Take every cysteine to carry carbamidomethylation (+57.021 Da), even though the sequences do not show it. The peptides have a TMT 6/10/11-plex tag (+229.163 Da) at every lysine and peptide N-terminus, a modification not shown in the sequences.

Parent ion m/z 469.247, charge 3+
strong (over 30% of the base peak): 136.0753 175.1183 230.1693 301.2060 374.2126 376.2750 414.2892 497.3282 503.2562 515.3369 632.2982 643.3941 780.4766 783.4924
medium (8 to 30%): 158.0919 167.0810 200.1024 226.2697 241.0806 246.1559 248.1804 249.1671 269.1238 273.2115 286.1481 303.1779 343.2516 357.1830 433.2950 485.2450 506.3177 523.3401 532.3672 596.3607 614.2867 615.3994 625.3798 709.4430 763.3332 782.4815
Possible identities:
  ALTQMEEAQR (99%)
Molecular formula: C55[13C]4H101N16[15N]O20S
Intensity explained: 61%
Bond coverage: 9 of 9
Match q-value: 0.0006
Organism: Homo sapiens
Precursor neutral mass: 1404.719 Da
Residues whose order the peaks leave open: none
Matched peaks: 158.0919 y1-NH3, 175.1183 y1, 200.1024 int. AQ, 230.1693 whole tag, 273.2115 a1, 286.1481 y2-NH3, 301.2060 b1, 303.1779 y2, 357.1830 y3-NH3, 374.2126 y3, 414.2892 b2, 485.2450 y4-H2O, 497.3282 b3-H2O, 503.2562 y4, 515.3369 b3, 614.2867 y5-H2O, 615.3994 a4, 625.3798 b4-H2O, 632.2982 y5, 643.3941 b4, 763.3332 y6

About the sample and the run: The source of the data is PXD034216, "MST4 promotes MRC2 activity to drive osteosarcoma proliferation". Organism: Homo sapiens. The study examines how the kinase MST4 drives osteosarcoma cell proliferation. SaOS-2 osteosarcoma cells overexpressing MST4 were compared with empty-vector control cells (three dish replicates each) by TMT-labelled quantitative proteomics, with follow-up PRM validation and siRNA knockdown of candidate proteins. Recorded for this sample: strain: SaOS-2; material: osteosarcoma cells; tmt mix: MST4 overexpression and empty vector control, three replicates each. Proteins were cut into peptides with trypsin. Acquisition details: instrument Orbitrap Fusion, fragmentation HCD.